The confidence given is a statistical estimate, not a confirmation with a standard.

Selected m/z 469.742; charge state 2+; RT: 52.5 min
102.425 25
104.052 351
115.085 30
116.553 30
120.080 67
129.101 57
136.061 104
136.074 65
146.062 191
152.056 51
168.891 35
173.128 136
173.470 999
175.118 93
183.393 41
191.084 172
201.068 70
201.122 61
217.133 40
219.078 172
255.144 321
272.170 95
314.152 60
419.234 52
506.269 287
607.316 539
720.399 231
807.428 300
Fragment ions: {"175.118": "y1 +R", "272.170": "y2 +P", "419.234": "y3 +F", "506.269": "y4 +S", "607.316": "y5 +T", "720.399": "y6 +I", "807.428": "y7 +S", "219.078": "b2 +MS", "255.144": "y2-NH3", "201.068": "b2-H2O", "314.152": "b3-H2O", "191.084": "a2", "173.128": "internal SI-CO", "201.122": "internal SI", "104.052": "immonium M", "120.080": "immonium F"}
Ranked matches:
#1 MSITSFPR, probability 99%
PTMs: none; Formula: C41H67N11O12S; Bonds covered: 7 of 7; Peptide ends: one end was not made by the enzyme; Residues whose order the peaks leave open: none

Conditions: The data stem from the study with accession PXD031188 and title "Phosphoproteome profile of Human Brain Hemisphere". The biological material was derived from Homo sapiens. Sample details: material: brain, frontal cortex; hemisphere: left; extract: TiO2 phosphopeptide enrichment. Proteins were subjected to digestion with trypsin. How were the spectra acquired? On Orbitrap Fusion, using HCD.